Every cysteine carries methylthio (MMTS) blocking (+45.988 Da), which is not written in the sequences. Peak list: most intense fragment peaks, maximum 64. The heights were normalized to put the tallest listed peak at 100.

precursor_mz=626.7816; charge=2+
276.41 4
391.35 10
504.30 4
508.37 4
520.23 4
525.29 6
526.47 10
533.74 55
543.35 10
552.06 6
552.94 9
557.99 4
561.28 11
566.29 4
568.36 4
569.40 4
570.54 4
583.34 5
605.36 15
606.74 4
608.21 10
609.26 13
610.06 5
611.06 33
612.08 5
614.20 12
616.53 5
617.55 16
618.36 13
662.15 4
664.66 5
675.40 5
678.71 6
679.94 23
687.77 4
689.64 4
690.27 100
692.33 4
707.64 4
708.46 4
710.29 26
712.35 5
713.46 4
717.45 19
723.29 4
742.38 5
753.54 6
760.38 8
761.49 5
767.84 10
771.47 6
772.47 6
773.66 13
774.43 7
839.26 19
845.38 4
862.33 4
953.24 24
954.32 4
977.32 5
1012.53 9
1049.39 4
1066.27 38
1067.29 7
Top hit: SVLNECGLDEK (0.99)
PTMs: only the fixed ones
Monoisotopic mass: 1251.5475 Da
Precursor error: +0.9 ppm
Bond coverage: 8 of 10
Source protein: Eukaryotic translation initiation factor 2 subunit 1 (BEMITA_LOCUS4462, A0A9P0G4F5)
Protein's organism: Bemisia tabaci
Residues whose order the peaks leave open: S1-V2, E10-K11
Assignments: 391.35 is y3, 504.30 is y4, 525.29 is b5-H2O, 533.74 is y9++, 543.35 is b5, 561.28 is y5, 617.55 is prec-H2O++, 710.29 is y6, 839.26 is y7, 845.38 is b8-NH3, 862.33 is b8, 953.24 is y8, 954.32 is y8 M+1, 977.32 is b9, 1049.39 is y9-NH3, 1066.27 is y9, 1067.29 is y9 M+1

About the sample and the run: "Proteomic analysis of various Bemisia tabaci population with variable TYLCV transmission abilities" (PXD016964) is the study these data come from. Sample organism: Bemisia tabaci. Proteolysis: trypsin. The instrument was LTQ Orbitrap Velos. Expect fragment mass errors of up to 0.5 m/z.